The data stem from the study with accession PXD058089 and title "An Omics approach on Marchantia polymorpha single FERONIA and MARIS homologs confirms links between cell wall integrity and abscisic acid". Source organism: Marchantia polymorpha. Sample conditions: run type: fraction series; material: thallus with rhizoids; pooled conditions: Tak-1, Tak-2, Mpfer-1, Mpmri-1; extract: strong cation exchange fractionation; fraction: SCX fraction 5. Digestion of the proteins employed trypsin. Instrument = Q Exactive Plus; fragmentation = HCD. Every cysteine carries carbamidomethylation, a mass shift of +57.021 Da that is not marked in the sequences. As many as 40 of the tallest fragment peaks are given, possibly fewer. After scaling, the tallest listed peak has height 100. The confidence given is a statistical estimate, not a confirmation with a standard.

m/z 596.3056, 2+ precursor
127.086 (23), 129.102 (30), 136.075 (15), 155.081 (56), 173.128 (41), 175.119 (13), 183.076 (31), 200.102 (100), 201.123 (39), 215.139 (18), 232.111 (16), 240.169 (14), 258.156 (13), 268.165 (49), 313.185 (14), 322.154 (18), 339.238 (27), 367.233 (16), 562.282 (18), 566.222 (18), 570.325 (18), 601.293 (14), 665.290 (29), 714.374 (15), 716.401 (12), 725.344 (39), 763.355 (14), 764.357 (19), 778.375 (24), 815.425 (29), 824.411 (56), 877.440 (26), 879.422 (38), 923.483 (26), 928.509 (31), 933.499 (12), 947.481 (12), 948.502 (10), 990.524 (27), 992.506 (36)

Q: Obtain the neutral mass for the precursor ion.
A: (m/z − 1.00728) × 2 = 1190.597 Da.

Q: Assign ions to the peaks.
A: y1 +R at 175.119; y2 +M[Oxidation] at 322.154; y4 +ED at 566.222; y5 +V at 665.290; y6 +L at 778.375; y7 +T at 879.422; y8 +L at 992.506; b2 +AQ at 200.102; b3 +L at 313.185; y2-CH4SO at 258.156; y5-CH4SO at 601.293; y6-CH4SO at 714.374; y7-CH4SO at 815.425; y8-CH4SO at 928.509; b2-NH3 at 183.076

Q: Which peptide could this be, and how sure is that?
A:
1. AQLTLVEDM[Oxidation]R - 0.99
Further peaks fit a co-eluting peptide: GPLVVYGTEGAK (2+), giving b2 at 155.081; b3 at 268.165; b4 at 367.233; y6 at 562.282; y7 at 725.344; y8 at 824.411; y9 at 923.483